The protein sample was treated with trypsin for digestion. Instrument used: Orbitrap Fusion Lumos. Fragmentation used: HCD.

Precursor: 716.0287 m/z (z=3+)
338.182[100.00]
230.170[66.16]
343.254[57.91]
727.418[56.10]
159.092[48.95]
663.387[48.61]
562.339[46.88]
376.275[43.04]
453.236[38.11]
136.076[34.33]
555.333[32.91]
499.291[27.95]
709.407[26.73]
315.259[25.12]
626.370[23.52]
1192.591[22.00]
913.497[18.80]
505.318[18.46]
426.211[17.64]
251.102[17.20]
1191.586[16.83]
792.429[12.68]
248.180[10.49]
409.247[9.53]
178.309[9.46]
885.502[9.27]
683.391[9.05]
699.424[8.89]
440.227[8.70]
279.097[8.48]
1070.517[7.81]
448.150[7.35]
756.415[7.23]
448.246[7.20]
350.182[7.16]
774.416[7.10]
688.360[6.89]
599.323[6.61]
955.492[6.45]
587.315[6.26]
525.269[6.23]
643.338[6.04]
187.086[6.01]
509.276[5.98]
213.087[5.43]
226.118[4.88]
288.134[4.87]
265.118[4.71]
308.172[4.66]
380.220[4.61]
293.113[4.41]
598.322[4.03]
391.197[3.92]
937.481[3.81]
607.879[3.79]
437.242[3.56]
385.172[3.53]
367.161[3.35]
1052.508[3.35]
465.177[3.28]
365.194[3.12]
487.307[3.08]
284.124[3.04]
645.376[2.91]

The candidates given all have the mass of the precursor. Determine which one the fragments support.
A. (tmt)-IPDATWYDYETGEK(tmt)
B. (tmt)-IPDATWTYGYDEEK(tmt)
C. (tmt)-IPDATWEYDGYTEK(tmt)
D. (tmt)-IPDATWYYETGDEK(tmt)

Answer: A

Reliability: 0.99
Labelled peaks: 136.076 is imm. Y, 159.092 is imm. W, 213.087 is int(PD), 230.170 is tag ion, 251.102 is int(YD-CO), 265.118 is int(YE-CO), 279.097 is int(YD), 284.124 is int(PDA), 288.134 is int(TW), 293.113 is int(YE), 315.259 is a1, 343.254 is b1, 376.275 is y1, 385.172 is int(PDAT), 465.177 is int(WYD), 487.307 is y2-H2O, 505.318 is y2, 555.333 is b3, 562.339 is y3, 626.370 is b4, 645.376 is y4-H2O, 663.387 is y4, 699.424 is a5, 709.407 is b5-H2O, 727.418 is b5, 774.416 is y5-H2O, 792.429 is y5, 885.502 is a6, 913.497 is b6, 937.481 is y6-H2O, 955.492 is y6, 1052.508 is y7-H2O, 1070.517 is y7, 1191.586 is b8, 1192.591 is b8+i